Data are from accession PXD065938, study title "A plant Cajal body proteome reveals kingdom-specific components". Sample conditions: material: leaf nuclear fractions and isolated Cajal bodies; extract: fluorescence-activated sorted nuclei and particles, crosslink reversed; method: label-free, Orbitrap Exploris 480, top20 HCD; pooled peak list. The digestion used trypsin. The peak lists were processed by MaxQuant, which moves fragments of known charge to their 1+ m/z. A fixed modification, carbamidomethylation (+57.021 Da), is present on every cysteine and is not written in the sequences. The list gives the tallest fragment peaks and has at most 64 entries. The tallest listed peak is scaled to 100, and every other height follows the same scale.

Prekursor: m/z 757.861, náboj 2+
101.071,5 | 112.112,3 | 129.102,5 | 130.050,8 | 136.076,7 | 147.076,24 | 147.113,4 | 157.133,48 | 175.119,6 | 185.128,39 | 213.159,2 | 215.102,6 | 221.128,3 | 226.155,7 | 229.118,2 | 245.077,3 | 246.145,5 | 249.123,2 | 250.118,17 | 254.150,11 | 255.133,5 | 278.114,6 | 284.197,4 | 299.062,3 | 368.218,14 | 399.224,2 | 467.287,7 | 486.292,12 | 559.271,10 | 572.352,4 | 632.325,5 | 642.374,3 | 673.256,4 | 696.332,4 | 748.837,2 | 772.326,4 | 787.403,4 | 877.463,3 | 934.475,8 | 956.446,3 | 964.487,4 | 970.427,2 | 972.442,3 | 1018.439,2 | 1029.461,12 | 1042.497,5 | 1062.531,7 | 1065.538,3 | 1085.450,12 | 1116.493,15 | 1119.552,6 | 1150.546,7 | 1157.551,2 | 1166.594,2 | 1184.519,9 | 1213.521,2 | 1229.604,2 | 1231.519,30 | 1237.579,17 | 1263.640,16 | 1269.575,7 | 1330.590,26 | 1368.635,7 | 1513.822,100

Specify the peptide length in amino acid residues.
Residue count: 14.

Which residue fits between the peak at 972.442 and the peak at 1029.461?
A gap of 57.019 fits glycine (G), residue mass 57.021.

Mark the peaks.
m/z 157.13: a2
m/z 185.13: b2
m/z 1231.52: y11
m/z 1330.59: y12
m/z 147.08: y1
m/z 1116.49: y10
m/z 1029.46: y9
m/z 559.27: y5
m/z 130.05: y1-17
m/z 1368.64: b13
m/z 1269.58: b12
m/z 215.10: int(VD)
m/z 101.07: Imm-Q
m/z 246.15: y2
m/z 284.20: b3
m/z 696.33: y6
m/z 972.44: y8
m/z 956.45: b9
m/z 1213.52: y11-18
m/z 229.12: y2-17
m/z 399.22: b4
m/z 213.16: int(IV)

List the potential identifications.
AIVDSGFEHPSEVQ
Certainty: 0.99
Next best: n/a